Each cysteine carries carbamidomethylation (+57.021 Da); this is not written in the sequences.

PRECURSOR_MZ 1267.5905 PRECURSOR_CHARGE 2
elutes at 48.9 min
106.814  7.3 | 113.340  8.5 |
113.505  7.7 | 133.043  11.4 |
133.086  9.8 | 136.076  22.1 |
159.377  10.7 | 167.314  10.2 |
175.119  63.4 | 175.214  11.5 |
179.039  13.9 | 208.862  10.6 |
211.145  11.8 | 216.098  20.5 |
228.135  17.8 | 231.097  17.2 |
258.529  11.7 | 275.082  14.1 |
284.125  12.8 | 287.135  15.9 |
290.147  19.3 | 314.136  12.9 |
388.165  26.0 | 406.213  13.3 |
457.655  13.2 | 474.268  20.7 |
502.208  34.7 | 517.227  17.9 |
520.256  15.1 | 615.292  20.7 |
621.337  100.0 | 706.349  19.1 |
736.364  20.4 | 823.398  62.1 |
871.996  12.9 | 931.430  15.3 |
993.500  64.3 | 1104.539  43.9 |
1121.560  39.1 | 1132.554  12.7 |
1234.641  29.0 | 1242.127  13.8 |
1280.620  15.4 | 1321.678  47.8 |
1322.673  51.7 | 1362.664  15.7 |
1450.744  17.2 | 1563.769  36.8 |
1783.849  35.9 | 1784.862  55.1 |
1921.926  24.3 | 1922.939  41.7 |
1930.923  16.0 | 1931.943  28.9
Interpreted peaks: 175.119 [y1+], 290.147 [y2+], 474.268 [y4+], 621.337 [y5+], 736.364 [y6+], 823.398 [y7+], 993.500 [y9+], 1121.560 [y10+], 1234.641 [y11+], 1321.678 [y12+], 1563.769 [y14+], 1783.849 [y16+], 1930.923 [y17+], 231.097 [b2+], 517.227 [b5+], 1104.539 [y10-NH3+], 314.136 [b3-H2O+], 216.098 [internal TN], 287.135 [internal TNA], 136.076 [Imm-Y], 1322.673 [y12+ 13C], 1784.862 [y16+ 13C], 1931.943 [y17+ 13C]
Best match: TETNASFGYNQSIQGLSDFALDR
Certainty: 99%
PTMs: none; Chemical formula: C109H164N30O40; Precursor error: -2.2 ppm; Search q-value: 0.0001; Measured neutral mass: 2533.166 Da; Residues the ladder does not order: T1-E2, T3-A5, G8-Y9, N10-Q11, G15-L16, A20-L21

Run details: Taxon: Prevotella intermedia ATCC 25611 = DSM 20706. The sample: strain: ATCC 25611. Digestion: trypsin. What were the spectra measured on? Orbitrap Fusion Lumos.